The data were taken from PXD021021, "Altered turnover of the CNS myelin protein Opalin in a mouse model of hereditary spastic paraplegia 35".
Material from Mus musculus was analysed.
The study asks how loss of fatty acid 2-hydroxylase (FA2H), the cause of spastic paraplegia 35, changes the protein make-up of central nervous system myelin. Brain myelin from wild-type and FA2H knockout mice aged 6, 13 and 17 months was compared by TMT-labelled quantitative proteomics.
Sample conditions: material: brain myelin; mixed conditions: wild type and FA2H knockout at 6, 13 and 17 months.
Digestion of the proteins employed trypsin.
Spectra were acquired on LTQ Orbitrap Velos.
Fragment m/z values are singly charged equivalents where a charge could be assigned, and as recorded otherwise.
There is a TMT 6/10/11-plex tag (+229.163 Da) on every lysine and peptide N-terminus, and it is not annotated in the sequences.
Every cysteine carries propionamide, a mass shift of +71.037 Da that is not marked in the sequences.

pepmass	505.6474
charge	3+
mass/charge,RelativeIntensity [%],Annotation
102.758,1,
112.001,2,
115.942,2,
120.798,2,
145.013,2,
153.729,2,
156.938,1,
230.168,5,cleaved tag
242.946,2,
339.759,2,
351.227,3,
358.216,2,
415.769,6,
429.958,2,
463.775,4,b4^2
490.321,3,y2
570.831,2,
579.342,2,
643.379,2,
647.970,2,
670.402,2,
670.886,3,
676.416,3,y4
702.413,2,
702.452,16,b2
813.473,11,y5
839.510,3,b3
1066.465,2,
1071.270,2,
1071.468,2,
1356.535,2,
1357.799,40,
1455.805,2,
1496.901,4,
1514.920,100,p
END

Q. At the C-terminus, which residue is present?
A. Residue: lysine (K).

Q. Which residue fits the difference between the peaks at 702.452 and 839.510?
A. The two peaks differ by 137.058; this matches histidine (H), residue mass 137.059.

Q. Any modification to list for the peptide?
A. Modifications to report: none.

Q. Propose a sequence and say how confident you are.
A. KDHSVNK (very high)

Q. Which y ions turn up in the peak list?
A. y2, y4 and y5.

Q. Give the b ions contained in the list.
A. b2, b3 and b4.

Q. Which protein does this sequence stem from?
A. Lymphocyte antigen 6H (Ly6h, Q9WUC3), residues 64 to 70.